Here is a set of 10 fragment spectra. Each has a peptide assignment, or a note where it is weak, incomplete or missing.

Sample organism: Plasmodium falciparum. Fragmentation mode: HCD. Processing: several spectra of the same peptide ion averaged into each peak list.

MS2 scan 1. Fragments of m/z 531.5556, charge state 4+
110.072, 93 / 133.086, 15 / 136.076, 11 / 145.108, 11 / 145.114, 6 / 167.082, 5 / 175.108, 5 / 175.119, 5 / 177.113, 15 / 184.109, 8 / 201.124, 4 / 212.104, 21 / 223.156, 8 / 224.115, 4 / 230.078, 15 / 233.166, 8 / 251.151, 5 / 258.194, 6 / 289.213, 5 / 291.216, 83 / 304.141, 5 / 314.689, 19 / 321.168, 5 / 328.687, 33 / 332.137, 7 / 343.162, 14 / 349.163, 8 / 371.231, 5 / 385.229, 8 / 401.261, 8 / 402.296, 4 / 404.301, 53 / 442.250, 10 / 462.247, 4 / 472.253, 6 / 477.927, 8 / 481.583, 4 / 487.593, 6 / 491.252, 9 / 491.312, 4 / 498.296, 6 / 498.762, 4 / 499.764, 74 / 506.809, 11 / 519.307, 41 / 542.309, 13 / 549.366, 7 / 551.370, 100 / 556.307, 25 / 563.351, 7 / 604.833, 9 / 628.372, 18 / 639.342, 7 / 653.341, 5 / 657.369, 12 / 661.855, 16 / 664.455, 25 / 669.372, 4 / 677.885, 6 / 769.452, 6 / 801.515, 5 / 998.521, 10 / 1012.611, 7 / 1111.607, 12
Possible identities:
- (+144.10)-LFNHINDLPNHIFLK(+144.10) (99%)
Mods: an iTRAQ 4-plex tag on the N-terminus and an iTRAQ 4-plex tag on K15
Interpreted peaks: 291.216 is y_1, 404.301 is y_2, 551.370 is y_3, 664.455 is y_4, 801.515 is y_5, 401.261 is y_5^2, 1012.611 is y_7, 506.809 is y_7^2, 563.351 is y_8^2, 677.885 is y_10^2, 258.194 is b_1, 519.307 is b_3, 328.687 is b_4^2, 769.452 is b_5, 385.229 is b_5^2, 442.250 is b_6^2, 998.521 is b_7, 499.764 is b_7^2, 1111.607 is b_8, 556.307 is b_8^2, 604.833 is b_9^2, 661.855 is b_10^2, 498.296 is y_7-NH3^2, 669.372 is y_10-NH3^2, 639.342 is b_4-NH3, 491.252 is b_7-NH3^2, 653.341 is b_10-NH3^2, 491.312 is a_3, 184.109 is internal-PN-CO, 212.104 is internal-PN, 223.156 is internal-HI-CO, 230.078 is internal-ND, 251.151 is internal-HI, 343.162 is internal-IND, 349.163 is internal-PNH, 462.247 is internal-LPNH, 110.072 is immonium H, 145.108 is cleaved tag

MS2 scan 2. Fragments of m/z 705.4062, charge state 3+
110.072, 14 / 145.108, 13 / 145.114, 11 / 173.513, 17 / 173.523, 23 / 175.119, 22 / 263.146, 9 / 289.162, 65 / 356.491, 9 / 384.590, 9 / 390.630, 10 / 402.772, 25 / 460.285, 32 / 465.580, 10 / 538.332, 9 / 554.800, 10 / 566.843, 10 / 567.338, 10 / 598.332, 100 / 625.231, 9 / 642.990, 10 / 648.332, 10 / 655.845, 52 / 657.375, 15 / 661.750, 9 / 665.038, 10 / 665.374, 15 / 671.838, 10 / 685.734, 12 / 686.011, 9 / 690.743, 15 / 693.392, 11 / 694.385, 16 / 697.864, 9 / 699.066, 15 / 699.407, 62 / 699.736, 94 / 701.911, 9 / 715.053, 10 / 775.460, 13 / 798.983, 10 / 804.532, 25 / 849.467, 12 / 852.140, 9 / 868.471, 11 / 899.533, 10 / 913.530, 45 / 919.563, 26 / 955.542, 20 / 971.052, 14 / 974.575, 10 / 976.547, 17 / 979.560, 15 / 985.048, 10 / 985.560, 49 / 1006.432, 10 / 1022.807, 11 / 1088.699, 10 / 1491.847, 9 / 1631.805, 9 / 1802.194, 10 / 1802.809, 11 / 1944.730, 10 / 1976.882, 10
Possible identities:
- (+144.10)-K(+144.10)K(+144.10)DDGVGPPIRTENR (99%)
Mods: an iTRAQ 4-plex tag on the N-terminus, an iTRAQ 4-plex tag on K1 and an iTRAQ 4-plex tag on K2
Interpreted peaks: 175.119 is y_1, 289.162 is y_2, 598.332 is y_11^2, 655.845 is y_12^2, 849.467 is y_14^2, 804.532 is b_3, 402.772 is b_3^2, 919.563 is b_4, 460.285 is b_4^2, 538.332 is b_6^2, 566.843 is b_7^2, 913.530 is b_13^2, 868.471 is y_7-NH3, 699.407 is precursor-H2O^3, 699.736 is precursor-NH3^3, 694.385 is internal-PPIRTE, 145.108 is cleaved tag, 567.338 is b_7^2 M+1

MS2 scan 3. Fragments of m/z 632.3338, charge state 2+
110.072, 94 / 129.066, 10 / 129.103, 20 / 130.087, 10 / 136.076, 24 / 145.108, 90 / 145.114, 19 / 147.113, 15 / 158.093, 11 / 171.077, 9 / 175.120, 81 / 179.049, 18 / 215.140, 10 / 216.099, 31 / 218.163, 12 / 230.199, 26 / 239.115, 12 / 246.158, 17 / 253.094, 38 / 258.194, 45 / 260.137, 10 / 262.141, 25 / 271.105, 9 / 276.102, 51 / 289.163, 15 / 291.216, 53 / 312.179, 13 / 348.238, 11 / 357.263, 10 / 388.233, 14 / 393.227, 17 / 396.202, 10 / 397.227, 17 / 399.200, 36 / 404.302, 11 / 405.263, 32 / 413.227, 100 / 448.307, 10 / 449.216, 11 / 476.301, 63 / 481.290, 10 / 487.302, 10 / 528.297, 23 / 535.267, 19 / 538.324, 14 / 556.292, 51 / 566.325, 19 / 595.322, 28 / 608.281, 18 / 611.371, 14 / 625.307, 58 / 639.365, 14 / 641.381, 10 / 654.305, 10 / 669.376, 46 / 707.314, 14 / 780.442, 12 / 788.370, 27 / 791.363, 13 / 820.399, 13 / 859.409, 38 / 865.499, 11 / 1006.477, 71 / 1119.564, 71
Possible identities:
- (+144.10)-LFAYPDTHR (99%)
Mods: an iTRAQ 4-plex tag on the N-terminus
Interpreted peaks: 175.120 is y_1, 312.179 is y_2, 413.227 is y_3, 625.307 is y_5, 788.370 is y_6, 859.409 is y_7, 1006.477 is y_8, 258.194 is b_1, 405.263 is b_2, 476.301 is b_3, 639.365 is b_4, 158.093 is y_1-NH3, 396.202 is y_3-NH3, 608.281 is y_5-NH3, 230.199 is a_1, 448.307 is a_3, 611.371 is a_4, 239.115 is internal-TH, 110.072 is immonium H, 136.076 is immonium Y, 145.108 is cleaved tag

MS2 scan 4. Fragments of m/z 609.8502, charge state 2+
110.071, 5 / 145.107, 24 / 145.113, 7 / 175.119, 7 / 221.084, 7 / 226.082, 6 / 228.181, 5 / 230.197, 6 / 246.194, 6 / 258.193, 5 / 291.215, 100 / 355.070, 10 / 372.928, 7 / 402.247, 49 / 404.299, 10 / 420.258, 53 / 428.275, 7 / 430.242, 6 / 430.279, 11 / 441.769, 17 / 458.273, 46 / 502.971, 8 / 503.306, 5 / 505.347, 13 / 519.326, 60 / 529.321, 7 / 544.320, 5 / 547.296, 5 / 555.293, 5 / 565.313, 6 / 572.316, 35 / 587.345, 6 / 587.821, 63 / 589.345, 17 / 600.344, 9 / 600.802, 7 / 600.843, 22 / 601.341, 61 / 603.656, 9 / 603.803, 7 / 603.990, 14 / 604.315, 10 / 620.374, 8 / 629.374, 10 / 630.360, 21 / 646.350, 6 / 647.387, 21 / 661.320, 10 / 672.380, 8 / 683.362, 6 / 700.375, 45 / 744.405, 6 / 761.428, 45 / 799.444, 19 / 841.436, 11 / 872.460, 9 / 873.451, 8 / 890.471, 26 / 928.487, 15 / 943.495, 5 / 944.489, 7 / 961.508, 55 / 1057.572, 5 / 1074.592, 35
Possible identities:
- (+144.10)-LAENQVEK(+144.10) (99%)
Mods: an iTRAQ 4-plex tag on the N-terminus and an iTRAQ 4-plex tag on K8
Interpreted peaks: 291.215 is y_1, 420.258 is y_2, 519.326 is y_3, 647.387 is y_4, 761.428 is y_5, 890.471 is y_6, 961.508 is y_7, 258.193 is b_1, 458.273 is b_3, 572.316 is b_4, 700.375 is b_5, 799.444 is b_6, 928.487 is b_7, 402.247 is y_2-H2O, 629.374 is y_4-H2O, 630.360 is y_4-NH3, 744.405 is y_5-NH3, 872.460 is y_6-H2O, 873.451 is y_6-NH3, 943.495 is y_7-H2O, 944.489 is y_7-NH3, 555.293 is b_4-NH3, 230.197 is a_1, 430.279 is a_3, 544.320 is a_4, 672.380 is a_5, 600.843 is precursor-H2O^2, 601.341 is precursor-NH3^2, 145.107 is cleaved tag

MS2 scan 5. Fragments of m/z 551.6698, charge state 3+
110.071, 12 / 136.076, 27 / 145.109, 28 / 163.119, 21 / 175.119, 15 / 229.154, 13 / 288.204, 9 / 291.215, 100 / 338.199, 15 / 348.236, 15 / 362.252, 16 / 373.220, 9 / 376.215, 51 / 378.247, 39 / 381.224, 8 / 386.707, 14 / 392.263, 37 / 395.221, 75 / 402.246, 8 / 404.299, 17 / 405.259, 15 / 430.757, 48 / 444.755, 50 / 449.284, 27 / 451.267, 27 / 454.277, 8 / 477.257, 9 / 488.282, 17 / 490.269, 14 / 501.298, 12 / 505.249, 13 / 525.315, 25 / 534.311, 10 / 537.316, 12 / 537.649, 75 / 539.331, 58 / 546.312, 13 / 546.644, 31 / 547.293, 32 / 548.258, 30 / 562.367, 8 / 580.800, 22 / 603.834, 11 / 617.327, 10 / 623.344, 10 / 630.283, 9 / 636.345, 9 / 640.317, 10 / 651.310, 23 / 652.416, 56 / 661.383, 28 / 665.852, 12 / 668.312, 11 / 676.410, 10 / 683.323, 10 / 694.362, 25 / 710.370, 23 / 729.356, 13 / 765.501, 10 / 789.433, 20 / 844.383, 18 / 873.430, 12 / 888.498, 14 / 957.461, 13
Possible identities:
- (+144.10)-K(+144.10)EENVILFTK(+144.10) (99%)
Mods: an iTRAQ 4-plex tag on the N-terminus, an iTRAQ 4-plex tag on K1 and an iTRAQ 4-plex tag on K10
Interpreted peaks: 291.215 is y_1, 392.263 is y_2, 539.331 is y_3, 652.416 is y_4, 765.501 is y_5, 338.199 is b_3^2, 789.433 is b_4, 395.221 is b_4^2, 888.498 is b_5, 444.755 is b_5^2, 501.298 is b_6^2, 386.707 is b_4-NH3^2, 145.109 is cleaved tag

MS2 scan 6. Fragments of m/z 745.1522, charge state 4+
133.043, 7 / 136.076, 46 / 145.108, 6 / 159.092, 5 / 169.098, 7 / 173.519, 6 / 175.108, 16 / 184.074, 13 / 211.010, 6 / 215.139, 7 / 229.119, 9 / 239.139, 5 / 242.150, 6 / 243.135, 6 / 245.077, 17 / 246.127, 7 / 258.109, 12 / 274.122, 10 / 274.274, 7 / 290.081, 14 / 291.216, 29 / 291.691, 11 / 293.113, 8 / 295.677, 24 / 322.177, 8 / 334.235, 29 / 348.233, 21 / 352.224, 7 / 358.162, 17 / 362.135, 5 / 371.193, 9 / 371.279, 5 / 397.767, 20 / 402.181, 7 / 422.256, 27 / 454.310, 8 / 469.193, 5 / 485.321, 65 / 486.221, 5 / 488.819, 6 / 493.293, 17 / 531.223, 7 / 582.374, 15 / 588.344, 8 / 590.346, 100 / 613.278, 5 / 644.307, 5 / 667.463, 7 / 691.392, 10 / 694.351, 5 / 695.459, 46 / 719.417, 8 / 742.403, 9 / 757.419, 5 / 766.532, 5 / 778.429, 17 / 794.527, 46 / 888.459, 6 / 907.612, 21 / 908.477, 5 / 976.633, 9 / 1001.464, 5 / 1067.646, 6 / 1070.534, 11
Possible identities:
- (+144.10)-ILNPIVLC(+57.02)LQEIDELYESTPAMK(+144.10) (99%)
Mods: an iTRAQ 4-plex tag on the N-terminus, carbamidomethylation on C8 and an iTRAQ 4-plex tag on K23
Interpreted peaks: 291.216 is y_1, 422.256 is y_2, 493.293 is y_3, 590.346 is y_4, 295.677 is y_4^2, 691.392 is y_5, 778.429 is y_6, 1070.534 is y_8, 371.279 is b_2, 485.321 is b_3, 582.374 is b_4, 695.459 is b_5, 794.527 is b_6, 907.612 is b_7, 1067.646 is b_8, 667.463 is a_5, 766.532 is a_6, 169.098 is internal-PA, 215.139 is internal-EI-CO, 229.119 is internal-ID, 242.150 is internal-LQ, 243.135 is internal-EI, 245.077 is internal-DE, 246.127 is internal-LC(+57.02)-CO, 258.109 is internal-QE, 274.122 is internal-LC(+57.02), 293.113 is internal-YE, 358.162 is internal-EID, 371.193 is internal-LQE, 402.181 is internal-C(+57.02)LQ, 486.221 is internal-QEID, 531.223 is internal-C(+57.02)LQE, 133.043 is immonium C(cam), 136.076 is immonium Y, 145.108 is cleaved tag

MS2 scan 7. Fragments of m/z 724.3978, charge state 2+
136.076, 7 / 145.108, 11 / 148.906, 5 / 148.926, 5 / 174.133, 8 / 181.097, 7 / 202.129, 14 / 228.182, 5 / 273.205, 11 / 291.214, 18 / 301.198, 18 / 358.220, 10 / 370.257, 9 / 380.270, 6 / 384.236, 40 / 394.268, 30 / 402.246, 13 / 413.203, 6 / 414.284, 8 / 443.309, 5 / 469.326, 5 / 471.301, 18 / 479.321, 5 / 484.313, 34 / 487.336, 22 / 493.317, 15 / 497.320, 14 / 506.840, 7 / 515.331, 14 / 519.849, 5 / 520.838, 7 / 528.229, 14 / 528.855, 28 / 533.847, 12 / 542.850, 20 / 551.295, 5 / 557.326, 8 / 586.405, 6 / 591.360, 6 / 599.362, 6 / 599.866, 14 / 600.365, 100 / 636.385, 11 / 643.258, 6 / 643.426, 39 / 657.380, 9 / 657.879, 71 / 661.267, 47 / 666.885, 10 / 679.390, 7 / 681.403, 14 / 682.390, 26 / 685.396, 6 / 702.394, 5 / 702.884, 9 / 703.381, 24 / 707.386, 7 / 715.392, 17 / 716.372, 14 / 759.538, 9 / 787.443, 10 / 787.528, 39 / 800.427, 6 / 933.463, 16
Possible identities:
- (+144.10)-GVTIK(+144.10)PTVDDD (99%)
Mods: an iTRAQ 4-plex tag on the N-terminus and an iTRAQ 4-plex tag on K5
Interpreted peaks: 661.267 is y_6, 933.463 is y_7, 202.129 is b_1, 301.198 is b_2, 402.246 is b_3, 515.331 is b_4, 787.528 is b_5, 394.268 is b_5^2, 493.317 is b_7^2, 542.850 is b_8^2, 600.365 is b_9^2, 657.879 is b_10^2, 643.258 is y_6-H2O, 384.236 is b_3-H2O, 497.320 is b_4-H2O, 484.313 is b_7-H2O^2, 533.847 is b_8-H2O^2, 591.360 is b_9-H2O^2, 273.205 is a_2, 487.336 is a_4, 759.538 is a_5, 715.392 is precursor-H2O^2, 370.257 is internal-K(+144.10)P, 413.203 is internal-PTVD, 471.301 is internal-K(+144.10)PT, 528.229 is internal-PTVDD, 586.405 is internal-VTIK(+144.10), 145.108 is cleaved tag

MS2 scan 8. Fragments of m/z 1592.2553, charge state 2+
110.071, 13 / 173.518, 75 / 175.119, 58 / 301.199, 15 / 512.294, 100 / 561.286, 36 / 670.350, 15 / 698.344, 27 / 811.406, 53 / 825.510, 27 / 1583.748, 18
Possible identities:
- (+144.10)-GVMEHLEQQAQGFPEEFRDSPDVTHR (60%)
Interpreted peaks: 175.119 is y_1, 512.294 is y_4, 301.199 is b_2, 561.286 is b_4, 698.344 is b_5, 670.350 is a_5, 1583.748 is precursor-NH3^2, 110.071 is immonium H

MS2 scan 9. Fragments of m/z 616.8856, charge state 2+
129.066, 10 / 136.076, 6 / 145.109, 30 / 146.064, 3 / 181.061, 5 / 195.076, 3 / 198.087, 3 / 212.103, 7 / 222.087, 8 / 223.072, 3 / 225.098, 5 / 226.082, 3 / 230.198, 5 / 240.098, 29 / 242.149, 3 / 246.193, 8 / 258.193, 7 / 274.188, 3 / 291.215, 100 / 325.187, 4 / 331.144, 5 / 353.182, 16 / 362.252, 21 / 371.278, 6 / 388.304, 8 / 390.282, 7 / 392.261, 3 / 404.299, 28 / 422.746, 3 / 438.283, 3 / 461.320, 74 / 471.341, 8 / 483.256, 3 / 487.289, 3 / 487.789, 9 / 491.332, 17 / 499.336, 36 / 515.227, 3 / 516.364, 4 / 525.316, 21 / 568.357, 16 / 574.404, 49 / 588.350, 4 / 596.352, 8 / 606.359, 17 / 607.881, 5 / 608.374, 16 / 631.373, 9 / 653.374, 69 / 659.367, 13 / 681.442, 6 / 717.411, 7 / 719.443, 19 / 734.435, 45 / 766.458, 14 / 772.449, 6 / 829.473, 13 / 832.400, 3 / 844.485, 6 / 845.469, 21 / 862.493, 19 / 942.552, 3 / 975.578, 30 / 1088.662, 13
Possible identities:
- (+144.10)-LLQC(+57.02)LGLK(+144.10) (99%)
Mods: an iTRAQ 4-plex tag on the N-terminus, carbamidomethylation on C4 and an iTRAQ 4-plex tag on K8
Interpreted peaks: 291.215 is y_1, 404.299 is y_2, 461.320 is y_3, 574.404 is y_4, 734.435 is y_5, 862.493 is y_6, 975.578 is y_7, 258.193 is b_1, 371.278 is b_2, 499.336 is b_3, 659.367 is b_4, 772.449 is b_5, 829.473 is b_6, 942.552 is b_7, 274.188 is y_1-NH3, 717.411 is y_5-NH3, 845.469 is y_6-NH3, 230.198 is a_1, 471.341 is a_3, 631.373 is a_4, 607.881 is precursor-H2O^2, 608.374 is precursor-NH3^2, 242.149 is internal-LQ, 331.144 is internal-C(+57.02)LG, 145.109 is cleaved tag

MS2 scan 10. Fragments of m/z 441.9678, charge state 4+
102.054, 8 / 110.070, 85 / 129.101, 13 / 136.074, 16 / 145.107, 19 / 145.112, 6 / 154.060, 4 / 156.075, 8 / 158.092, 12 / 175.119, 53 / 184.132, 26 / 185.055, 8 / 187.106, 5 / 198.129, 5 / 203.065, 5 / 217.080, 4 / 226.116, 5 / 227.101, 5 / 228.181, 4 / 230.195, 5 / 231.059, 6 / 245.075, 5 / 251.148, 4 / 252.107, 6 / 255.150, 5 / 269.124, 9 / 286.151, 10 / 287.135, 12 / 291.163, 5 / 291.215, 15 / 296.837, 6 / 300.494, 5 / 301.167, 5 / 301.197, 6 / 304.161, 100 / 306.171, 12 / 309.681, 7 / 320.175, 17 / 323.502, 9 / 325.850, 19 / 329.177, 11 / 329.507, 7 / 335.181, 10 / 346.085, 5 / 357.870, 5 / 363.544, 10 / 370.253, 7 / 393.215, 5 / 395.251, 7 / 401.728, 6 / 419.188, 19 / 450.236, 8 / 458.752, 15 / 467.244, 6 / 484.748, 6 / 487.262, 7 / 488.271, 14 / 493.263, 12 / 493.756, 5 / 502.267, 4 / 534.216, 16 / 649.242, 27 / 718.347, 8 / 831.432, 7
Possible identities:
- (+144.10)-IHNHRNSLDDDER (99%)
Mods: an iTRAQ 4-plex tag on the N-terminus
Interpreted peaks: 175.119 is y_1, 304.161 is y_2, 419.188 is y_3, 534.216 is y_4, 649.242 is y_5, 395.251 is b_2, 198.129 is b_2^2, 255.150 is b_3^2, 401.728 is b_5^2, 458.752 is b_6^2, 306.171 is b_6^3, 502.267 is b_7^2, 335.181 is b_7^3, 158.092 is y_1-NH3, 286.151 is y_2-H2O, 287.135 is y_2-NH3, 393.215 is b_5-NH3^2, 450.236 is b_6-NH3^2, 493.263 is b_7-H2O^2, 493.756 is b_7-NH3^2, 230.195 is a_1, 203.065 is internal-DD-CO, 217.080 is internal-DE-CO, 231.059 is internal-DD, 245.075 is internal-DE, 252.107 is internal-HN, 346.085 is internal-DDD, 102.054 is immonium E, 110.070 is immonium H, 145.107 is cleaved tag